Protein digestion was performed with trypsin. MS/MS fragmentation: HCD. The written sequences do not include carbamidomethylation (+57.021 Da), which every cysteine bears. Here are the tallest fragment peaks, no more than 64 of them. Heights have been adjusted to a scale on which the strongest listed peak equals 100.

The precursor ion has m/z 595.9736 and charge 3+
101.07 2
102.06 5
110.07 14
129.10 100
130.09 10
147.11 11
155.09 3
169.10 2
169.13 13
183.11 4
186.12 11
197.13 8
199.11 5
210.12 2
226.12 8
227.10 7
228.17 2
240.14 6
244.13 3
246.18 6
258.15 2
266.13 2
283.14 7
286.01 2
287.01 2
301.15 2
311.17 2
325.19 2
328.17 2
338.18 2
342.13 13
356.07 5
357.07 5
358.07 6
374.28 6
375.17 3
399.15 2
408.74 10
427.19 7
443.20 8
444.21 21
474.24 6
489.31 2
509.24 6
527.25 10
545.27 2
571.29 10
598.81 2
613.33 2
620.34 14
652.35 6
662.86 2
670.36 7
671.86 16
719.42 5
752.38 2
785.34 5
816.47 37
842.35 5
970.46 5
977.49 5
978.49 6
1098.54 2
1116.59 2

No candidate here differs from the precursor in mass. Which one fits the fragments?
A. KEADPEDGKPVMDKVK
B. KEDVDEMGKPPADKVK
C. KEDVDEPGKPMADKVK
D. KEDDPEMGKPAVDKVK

Candidate A, KEADPEDGKPVMDKVK. Matched b and y ion counts: 14 for A, 5 for B, 5 for C and 5 for D.

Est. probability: 0.99
Explained peaks: 102.06 is Imm-E | 129.10 is y1-H2O | 130.09 is y1-NH3 | 147.11 is y1 | 228.17 is y2-H2O | 240.14 is b2-H2O | 246.18 is y2 | 258.15 is b2 | 301.15 is int. DGK | 311.17 is b3-H2O | 328.17 is int. PVM | 342.13 is int. DPE | 374.28 is y3 | 375.17 is int. MDK | 399.15 is int. PEDG | 408.74 is y7++ | 427.19 is b4-NH3 | 443.20 is int. PVMD | 444.21 is b4 | 474.24 is int. VMDK | 489.31 is y4 | 527.25 is int. PEDGK | 571.29 is int. PVMDK | 620.34 is y5 | 662.86 is y12-H2O++ | 670.36 is int. PVMDKV | 671.86 is y12++ | 719.42 is y6 | 785.34 is b7 | 816.47 is y7 | 842.35 is b8 | 970.46 is b9